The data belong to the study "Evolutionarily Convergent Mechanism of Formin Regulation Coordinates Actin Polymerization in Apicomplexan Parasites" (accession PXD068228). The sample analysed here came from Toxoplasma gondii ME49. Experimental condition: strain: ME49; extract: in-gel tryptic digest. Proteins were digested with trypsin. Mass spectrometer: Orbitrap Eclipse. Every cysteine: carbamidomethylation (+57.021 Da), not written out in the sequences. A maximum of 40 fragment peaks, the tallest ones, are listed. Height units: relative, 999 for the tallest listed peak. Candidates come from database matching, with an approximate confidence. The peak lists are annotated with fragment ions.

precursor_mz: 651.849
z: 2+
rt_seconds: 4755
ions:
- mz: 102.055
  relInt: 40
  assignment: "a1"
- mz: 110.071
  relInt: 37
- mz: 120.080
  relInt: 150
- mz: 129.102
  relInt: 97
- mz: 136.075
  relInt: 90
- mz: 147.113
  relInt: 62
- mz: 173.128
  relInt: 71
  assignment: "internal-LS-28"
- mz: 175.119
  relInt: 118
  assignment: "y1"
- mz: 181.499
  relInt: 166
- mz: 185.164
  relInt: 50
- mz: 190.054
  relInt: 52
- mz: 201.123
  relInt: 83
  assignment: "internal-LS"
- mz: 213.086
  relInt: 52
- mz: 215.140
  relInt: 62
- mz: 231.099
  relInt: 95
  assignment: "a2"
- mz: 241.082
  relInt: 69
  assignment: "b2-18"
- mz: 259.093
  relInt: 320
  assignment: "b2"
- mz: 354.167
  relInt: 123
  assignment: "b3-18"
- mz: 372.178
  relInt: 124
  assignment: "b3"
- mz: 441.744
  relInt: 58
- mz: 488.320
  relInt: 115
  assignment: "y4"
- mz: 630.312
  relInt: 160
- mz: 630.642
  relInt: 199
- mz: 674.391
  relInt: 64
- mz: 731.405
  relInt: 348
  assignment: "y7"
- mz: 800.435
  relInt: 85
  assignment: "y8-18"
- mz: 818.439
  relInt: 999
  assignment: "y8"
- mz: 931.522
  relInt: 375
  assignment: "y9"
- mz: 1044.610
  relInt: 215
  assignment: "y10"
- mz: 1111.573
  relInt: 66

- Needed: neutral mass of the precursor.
  1301.683 Da, the result of (m/z minus 1.00728) times 2.

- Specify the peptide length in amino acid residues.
  It has 12 residues.

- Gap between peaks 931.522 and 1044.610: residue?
  The gap is 113.088, which matches leucine or isoleucine (L/I), residue mass 113.084.

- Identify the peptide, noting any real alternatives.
  EELLSGADSLLR (confidence 0.99)

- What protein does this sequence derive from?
  Non-specific serine/threonine protein kinase (TGME49_268370, S8F440), residues 7404 to 7415.

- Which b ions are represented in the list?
  b2 and b3.